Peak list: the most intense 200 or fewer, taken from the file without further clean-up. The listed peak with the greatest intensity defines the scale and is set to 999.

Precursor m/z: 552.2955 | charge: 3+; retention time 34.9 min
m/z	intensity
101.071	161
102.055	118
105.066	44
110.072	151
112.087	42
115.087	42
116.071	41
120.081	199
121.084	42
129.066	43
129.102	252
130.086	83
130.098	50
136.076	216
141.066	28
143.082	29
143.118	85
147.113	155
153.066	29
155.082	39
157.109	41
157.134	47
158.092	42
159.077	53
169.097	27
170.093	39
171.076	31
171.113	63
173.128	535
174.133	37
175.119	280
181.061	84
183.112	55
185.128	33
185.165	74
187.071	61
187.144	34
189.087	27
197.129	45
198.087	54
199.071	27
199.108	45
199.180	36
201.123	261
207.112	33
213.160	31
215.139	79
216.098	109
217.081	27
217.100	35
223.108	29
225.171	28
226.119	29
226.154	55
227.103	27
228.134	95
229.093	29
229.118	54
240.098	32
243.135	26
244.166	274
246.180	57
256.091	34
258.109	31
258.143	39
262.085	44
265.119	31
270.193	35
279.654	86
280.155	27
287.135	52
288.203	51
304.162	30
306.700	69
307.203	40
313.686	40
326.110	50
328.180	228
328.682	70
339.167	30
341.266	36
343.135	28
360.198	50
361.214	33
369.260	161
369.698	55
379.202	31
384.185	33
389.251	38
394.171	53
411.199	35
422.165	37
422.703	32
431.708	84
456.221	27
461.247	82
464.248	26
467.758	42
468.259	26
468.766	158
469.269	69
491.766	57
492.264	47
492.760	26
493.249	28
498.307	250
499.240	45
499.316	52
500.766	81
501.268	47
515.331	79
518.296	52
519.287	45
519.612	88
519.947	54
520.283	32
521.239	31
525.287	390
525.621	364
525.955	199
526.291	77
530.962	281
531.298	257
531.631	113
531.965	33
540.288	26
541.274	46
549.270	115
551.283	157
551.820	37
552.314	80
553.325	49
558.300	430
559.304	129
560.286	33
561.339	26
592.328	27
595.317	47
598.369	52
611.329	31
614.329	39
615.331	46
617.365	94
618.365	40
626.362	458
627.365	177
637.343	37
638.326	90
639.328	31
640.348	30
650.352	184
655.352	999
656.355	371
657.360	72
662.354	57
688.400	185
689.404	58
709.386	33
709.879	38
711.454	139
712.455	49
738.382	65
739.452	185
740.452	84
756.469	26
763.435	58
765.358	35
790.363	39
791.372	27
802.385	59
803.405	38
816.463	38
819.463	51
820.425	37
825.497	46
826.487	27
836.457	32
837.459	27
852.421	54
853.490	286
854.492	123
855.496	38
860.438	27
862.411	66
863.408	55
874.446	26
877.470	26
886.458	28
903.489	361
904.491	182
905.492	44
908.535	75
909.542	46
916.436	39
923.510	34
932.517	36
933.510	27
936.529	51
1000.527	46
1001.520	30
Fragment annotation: 175.119 is y1, 360.198 is y3, 461.247 is y4, 558.300 is y5, 279.654 is y5++, 655.352 is y6, 328.180 is y6++, 802.385 is y7, 916.436 is y8, 270.193 is b2, 369.260 is b3, 498.307 is b4, 626.362 is b5, 313.686 is b5++, 739.452 is b6, 853.490 is b7, 1000.527 is b8, 500.766 is b8++, 157.109 is y1-H2O, 158.092 is y1-NH3, 540.288 is y5-H2O, 541.274 is y5-NH3, 637.343 is y6-H2O, 638.326 is y6-NH3, 836.457 is b7-NH3, 936.529 is b8-CH4SO, 491.766 is b8-H2O++, 341.266 is a3, 598.369 is a5, 711.454 is a6, 825.497 is a7, 530.962 is precursor-CH4SO+++, 287.135 is TGQ internal, 101.071 is Q immonium, 102.055 is E immonium, 112.087 is R-NH3 immonium, 280.155 is y5++ iso1, 328.682 is y6++ iso1, 492.264 is b8-H2O++ iso1, 501.268 is b8++ iso1, 531.298 is precursor-CH4SO+++ iso1, 531.631 is precursor-CH4SO+++ iso2, 531.965 is precursor-CH4SO+++ iso3, 559.304 is y5 iso1, 627.365 is b5 iso1, 639.328 is y6-NH3 iso1, 656.355 is y6 iso1, 657.360 is y6 iso2, 712.455 is a6 iso1, 740.452 is b6 iso1, 837.459 is b7-NH3 iso1, 854.492 is b7 iso1, 855.496 is b7 iso2
Likeliest peptide: RIVEQLNM[Oxidation]PPTGQR, 99%
Theoretical neutral mass: 1653.8621 Da | Error: +1.6 ppm | Matched intensity: 41% | Bond coverage: 11 of 13 | Order not shown by the fragments: R1-I2, G12-Q13

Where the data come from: Taxonomy: Drosophila melanogaster. Digested with trypsin. For these measurements the instrument was Q Exactive and fragmentation was done by HCD.